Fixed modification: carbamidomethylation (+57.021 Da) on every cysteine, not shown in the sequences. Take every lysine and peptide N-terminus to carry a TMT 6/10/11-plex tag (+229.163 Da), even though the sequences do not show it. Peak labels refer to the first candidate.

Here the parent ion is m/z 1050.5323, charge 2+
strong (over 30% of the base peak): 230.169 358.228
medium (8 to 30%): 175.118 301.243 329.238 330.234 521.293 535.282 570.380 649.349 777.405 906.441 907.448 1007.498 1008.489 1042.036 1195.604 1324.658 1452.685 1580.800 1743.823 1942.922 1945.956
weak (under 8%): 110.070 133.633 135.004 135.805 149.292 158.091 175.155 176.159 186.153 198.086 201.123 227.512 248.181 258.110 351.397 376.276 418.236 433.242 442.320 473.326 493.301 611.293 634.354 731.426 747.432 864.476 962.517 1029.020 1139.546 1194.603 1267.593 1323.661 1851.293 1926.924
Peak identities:
  175.12 y1
  535.28 y5
  634.35 y6
  747.43 y7
  962.52 y9
  1194.60 y11
  1323.66 y12
  358.23 b1
  521.29 b2
  649.35 b3
  777.41 b4
  906.44 b5
  1007.50 b6
  158.09 y1-NH3
  330.23 a1
  493.30 a2
  1042.04 precursor-NH3 2+
  230.17 whole tag
  1195.60 y11 M+1
Ranking:
1. QYQQETMQSLVTATSR (high)
Chemical formula: C85[13C]4H147N24[15N]O31S | Monoisotopic mass: 2099.0520 Da | Precursor error: -0.9 ppm | Bonds covered: 11 of 15 | Protein: Solute carrier family 35 member E2A (Slc35e2a, Q8C811) | Protein positions: 372-387 | Stretches of unproven order: Q8-S9, T12-S15

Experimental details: Organisms in this study: Homo sapiens and Mus musculus. The sample: method: TMT isobaric labelling, high pH reversed-phase fractionation, nanoLC-MS/MS DDA; fraction: fraction 11. The digestion used trypsin. How were the ions fragmented? By HCD.